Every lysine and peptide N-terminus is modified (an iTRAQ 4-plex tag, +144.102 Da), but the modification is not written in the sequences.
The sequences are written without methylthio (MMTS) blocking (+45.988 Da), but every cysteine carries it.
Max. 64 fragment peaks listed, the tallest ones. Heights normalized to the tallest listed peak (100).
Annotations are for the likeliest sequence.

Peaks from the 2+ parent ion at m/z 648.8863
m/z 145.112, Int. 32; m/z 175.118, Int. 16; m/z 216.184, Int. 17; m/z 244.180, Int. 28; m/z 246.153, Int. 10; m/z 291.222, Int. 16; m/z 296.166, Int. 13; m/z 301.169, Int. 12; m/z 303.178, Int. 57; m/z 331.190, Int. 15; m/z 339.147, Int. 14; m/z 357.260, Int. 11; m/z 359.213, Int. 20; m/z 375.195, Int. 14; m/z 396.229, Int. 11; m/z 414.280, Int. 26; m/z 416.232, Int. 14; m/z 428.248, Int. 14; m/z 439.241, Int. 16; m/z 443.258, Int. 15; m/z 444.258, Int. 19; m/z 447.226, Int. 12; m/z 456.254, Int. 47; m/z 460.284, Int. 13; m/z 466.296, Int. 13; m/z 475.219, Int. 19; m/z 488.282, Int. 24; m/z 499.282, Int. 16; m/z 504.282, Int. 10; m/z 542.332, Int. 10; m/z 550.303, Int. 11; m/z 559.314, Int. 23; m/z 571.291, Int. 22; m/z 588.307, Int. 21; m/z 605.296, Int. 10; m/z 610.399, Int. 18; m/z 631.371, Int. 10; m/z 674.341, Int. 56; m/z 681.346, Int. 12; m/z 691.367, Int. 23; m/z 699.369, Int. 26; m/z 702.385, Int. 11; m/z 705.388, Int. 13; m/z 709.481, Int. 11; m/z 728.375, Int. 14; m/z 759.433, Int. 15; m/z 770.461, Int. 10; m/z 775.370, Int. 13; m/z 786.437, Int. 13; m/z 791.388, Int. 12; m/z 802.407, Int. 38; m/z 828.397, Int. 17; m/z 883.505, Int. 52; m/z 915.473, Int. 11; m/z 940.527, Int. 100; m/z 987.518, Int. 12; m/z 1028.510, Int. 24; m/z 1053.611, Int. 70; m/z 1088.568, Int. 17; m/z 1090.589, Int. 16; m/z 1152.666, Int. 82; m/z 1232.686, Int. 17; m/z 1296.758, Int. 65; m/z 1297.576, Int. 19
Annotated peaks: 175.118 y1, 246.153 y2, 303.178 y3, 475.219 y5, 588.307 y6, 786.437 y8, 883.505 y9, 940.527 y10, 1053.611 y11, 244.180 b1, 357.260 b2, 414.280 b3, 610.399 b5, 709.481 b6, 571.291 y6-NH3, 216.184 a1, 466.296 int(PVVIG)
Best match: VLGPVVIGDGAR - 0.99
Modified residues: only the fixed ones
Theoretical neutral mass: 1295.7683 Da
Protein: Serine acetyltransferase (cysE-2, B7J5W7)
Residues: 132-143
Protein's organism: Acidithiobacillus ferrooxidans
Precursor neutral mass: 1295.758 Da
Residues whose order the peaks leave open: G8-D9

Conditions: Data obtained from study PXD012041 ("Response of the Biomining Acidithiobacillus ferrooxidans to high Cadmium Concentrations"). Sample source (organism): Acidithiobacillus ferrooxidans ATCC 53993. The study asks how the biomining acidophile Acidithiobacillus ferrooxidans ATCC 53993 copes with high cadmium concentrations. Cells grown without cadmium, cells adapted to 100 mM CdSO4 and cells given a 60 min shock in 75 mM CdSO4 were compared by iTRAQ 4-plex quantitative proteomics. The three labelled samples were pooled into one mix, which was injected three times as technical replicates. Recorded for this sample: strain: ATCC 53993; material: cells; itraq mix: control (114), adapted to 100 mM CdSO4 (115), 60 min shock in 75 mM CdSO4 (116). The sample was digested using trypsin. The instrument in this experiment was TripleTOF 5600.